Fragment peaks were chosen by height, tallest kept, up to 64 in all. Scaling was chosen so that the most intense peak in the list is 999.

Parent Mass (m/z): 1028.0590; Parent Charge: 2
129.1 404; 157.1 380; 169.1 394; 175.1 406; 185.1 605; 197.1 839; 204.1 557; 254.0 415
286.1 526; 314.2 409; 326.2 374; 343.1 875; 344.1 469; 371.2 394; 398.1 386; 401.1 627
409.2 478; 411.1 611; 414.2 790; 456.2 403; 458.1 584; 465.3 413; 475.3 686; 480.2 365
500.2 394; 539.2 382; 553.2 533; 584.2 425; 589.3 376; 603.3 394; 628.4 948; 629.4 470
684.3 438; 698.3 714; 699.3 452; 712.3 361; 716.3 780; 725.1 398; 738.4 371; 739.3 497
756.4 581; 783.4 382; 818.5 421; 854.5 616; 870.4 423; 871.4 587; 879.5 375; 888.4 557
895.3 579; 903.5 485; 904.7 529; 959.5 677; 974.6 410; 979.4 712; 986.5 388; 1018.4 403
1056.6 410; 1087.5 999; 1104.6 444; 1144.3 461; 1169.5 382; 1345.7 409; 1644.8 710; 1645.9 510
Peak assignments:
  414.2 b4
  716.3 y8
  475.3 y5
  959.5 y11
  185.1 b2
  756.4 b8
  204.1 y2
  888.4 y10
  739.3 b8-17
  129.1 y1-18
  157.1 a2
  480.2 y11^2+
ID: ALNDPSSAIQVAATGALGTIGK
Confidence: fairly confident, 90%
Elemental formula: C88H151N25O31
Theoretical neutral mass: 2054.1008 Da
Precursor error: +1.3 ppm
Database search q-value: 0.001
Source protein: PBS lyase HEAT-like repeat (Tery_0980, Q117G3)
Protein positions: 114-135
Species: Trichodesmium erythraeum

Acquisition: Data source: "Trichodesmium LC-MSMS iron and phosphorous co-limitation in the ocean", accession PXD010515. The biological material was derived from Trichodesmium erythraeum IMS101. Sample details: strain: IMS101. The digest was prepared with trypsin. Acquisition instrument: Orbitrap Fusion. Expect fragment mass errors of up to 0.5 m/z.